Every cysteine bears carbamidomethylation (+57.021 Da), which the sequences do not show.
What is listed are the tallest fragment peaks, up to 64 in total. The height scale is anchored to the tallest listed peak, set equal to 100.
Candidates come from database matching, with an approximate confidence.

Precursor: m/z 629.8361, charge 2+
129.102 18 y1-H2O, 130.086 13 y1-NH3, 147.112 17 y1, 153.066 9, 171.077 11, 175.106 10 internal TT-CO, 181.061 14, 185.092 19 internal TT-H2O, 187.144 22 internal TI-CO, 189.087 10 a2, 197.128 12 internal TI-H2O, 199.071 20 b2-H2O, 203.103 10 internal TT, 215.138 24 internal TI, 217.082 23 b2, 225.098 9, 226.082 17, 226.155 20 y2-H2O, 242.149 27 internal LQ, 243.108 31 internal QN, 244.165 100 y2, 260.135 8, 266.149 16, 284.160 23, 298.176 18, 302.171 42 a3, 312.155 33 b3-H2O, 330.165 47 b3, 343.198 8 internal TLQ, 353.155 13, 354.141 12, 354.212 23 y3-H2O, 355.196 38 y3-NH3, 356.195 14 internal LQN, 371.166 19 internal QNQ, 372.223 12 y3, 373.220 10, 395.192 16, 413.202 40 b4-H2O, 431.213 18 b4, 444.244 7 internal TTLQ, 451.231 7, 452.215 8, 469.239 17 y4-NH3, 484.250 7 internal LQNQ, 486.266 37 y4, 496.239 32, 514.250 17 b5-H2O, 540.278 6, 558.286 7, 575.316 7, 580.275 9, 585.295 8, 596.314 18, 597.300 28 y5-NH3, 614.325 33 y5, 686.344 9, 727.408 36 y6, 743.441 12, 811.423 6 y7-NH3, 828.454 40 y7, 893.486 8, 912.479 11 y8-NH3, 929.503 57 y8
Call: [Formyl]-STITTLQNQPK
Conf.: strong, 90%
Elemental formula: C53H91N15O20
Calculated mass: 1257.6565 Da
Share of listed intensity explained: 76%
Backbone bonds with an ion: 9 of 10
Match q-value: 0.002
Precursor neutral mass: 1257.658 Da
Stretches of unproven order: S1-T2

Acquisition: Source organism: Arabidopsis thaliana. Sample conditions: material: recombinant GST-RCD1 protein; treatment: in vitro kinase assay with GST-PPK3; extract: TiO2 phosphopeptide enrichment. The digest was prepared with trypsin. Fragmentation by HCD; spectra measured on Q Exactive HF.